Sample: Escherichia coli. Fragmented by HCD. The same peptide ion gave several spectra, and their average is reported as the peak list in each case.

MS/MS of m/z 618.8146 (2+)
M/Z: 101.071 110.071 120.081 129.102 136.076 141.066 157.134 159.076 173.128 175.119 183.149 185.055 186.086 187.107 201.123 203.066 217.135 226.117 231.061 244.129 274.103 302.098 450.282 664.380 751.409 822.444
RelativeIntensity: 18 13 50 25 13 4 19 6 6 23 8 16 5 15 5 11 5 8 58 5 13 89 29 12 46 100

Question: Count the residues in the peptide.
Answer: It has 11 residues.

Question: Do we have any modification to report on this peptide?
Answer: No, nothing to report.

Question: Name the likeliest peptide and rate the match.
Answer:
1. DDAIASVDKFR [very strong, 99%]

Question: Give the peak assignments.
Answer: y1 175.119, y3 450.282, y5 664.380, y6 751.409, y7 822.444, b2 231.061, b3 302.098, a2 203.066, a3 274.103, int(AS-H2O) 141.066, int(AS) 159.076, int(SV) 187.107, int(DK) 244.129, Imm-F 120.081

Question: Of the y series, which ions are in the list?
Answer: y1, y3, y5, y6 and y7.

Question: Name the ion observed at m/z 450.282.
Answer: m/z 450.282 = y3; the last 3 residues (KFR), charge 1+.